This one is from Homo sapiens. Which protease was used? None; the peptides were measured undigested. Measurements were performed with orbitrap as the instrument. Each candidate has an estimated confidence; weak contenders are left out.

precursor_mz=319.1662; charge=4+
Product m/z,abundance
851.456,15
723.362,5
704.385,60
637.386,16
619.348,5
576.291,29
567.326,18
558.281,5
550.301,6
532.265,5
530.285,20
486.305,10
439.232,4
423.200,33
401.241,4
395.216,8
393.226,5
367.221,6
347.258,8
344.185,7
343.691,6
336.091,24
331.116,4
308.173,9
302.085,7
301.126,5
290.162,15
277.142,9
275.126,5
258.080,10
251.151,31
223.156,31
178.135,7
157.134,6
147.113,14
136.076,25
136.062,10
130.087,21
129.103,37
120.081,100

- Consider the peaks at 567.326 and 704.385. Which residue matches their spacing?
  The two peaks differ by 137.059; this matches histidine (H), residue mass 137.059.

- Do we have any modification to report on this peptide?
  No reportable modification.

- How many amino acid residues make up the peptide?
  It contains 10 residues.

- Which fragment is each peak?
  - y1, 147.113
- y4, 567.326
- y5, 704.385
- y6, 851.456
- b2, 251.151
- b3, 308.173
- b4, 423.200
- y1-H2O, 129.103
- y1-NH3, 130.087
- y4-NH3, 550.301
- y5-H2O^2, 343.691
- y5-NH3^2, 344.185
- b3-H2O, 290.162
- a2, 223.156
- internal HRT, 395.216
- internal HRTY, 558.281
- imm. F, 120.081
- imm. Y, 136.076

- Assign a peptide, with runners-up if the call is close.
  * HLGDFHRTYK - very strong

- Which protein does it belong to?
  Proteasome inhibitor PI31 subunit (PSMF1, Q92530), residues 116 to 125.

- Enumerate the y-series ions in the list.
  y1, y4, y5 and y6.